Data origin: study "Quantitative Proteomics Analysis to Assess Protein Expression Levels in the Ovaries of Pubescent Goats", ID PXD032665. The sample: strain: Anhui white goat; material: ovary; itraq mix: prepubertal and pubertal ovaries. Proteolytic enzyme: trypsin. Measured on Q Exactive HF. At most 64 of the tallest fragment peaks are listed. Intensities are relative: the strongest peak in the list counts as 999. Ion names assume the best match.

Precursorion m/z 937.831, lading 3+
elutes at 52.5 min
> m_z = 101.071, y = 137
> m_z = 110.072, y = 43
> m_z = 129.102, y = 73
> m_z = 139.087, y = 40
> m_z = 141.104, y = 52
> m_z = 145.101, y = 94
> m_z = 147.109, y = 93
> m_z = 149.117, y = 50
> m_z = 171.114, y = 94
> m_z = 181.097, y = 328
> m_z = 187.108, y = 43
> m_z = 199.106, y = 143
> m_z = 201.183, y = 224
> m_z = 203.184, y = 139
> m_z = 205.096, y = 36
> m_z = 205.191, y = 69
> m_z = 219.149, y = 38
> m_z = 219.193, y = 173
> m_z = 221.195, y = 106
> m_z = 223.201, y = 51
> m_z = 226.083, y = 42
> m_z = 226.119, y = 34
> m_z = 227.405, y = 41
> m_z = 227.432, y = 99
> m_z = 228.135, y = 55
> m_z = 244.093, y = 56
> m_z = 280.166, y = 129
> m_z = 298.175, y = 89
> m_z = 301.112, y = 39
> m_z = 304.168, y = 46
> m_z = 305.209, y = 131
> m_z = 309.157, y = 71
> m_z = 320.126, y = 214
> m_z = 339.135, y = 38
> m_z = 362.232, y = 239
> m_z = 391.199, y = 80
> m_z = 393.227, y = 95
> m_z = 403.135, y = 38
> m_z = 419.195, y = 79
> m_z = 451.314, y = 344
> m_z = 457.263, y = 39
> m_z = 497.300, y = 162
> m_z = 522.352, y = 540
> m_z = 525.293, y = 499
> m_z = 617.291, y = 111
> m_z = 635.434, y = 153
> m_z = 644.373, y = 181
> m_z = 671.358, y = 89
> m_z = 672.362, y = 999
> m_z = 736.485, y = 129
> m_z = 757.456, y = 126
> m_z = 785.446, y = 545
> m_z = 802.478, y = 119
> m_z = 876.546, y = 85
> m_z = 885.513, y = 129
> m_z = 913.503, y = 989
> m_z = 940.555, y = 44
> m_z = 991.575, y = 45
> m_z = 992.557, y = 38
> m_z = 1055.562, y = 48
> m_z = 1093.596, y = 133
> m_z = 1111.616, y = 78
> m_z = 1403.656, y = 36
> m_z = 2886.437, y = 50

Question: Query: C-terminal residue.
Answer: Lysine (K).

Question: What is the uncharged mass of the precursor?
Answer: Result 2810.471 Da; calc: (m/z − 1.00728) × 3.

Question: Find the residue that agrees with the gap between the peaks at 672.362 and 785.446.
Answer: The separation is 113.084, consistent with leucine or isoleucine (L/I) at residue mass 113.084.

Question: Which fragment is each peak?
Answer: y1 +K[iTRAQ8plex] = 451.31, y2 +A = 522.35, y3 +I = 635.43, y4 +T = 736.49, y7 +DGM[Oxidation] = 1055.56, b1 +[iTRAQ8plex]-G = 362.23, b2 +Y = 525.29, b3 +F = 672.36, b4 +I = 785.45, b5 +Q = 913.50, y6-CH4SO = 876.55, b6-H2O = 992.56, b7-H2O = 1093.60, a2 = 497.30, a3 = 644.37, a5 = 885.51, internal-PT-H2O = 181.10, internal-PT = 199.11, internal-FG = 205.10, internal-QP = 226.12, internal-QD = 244.09, internal-PTV-H2O = 280.17, internal-PTV = 298.18, internal-QDG = 301.11, internal-GM[Oxidation]TI = 419.20, internal-PTVFGD = 617.29, imm(Q) = 101.07, whole tag = 305.21

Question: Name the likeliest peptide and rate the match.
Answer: [iTRAQ8plex]-GYFIQPTVFGDVQDGM[Oxidation]TIAK[iTRAQ8plex], probability 0.99

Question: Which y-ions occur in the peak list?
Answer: y1, y2, y3, y4 and y7.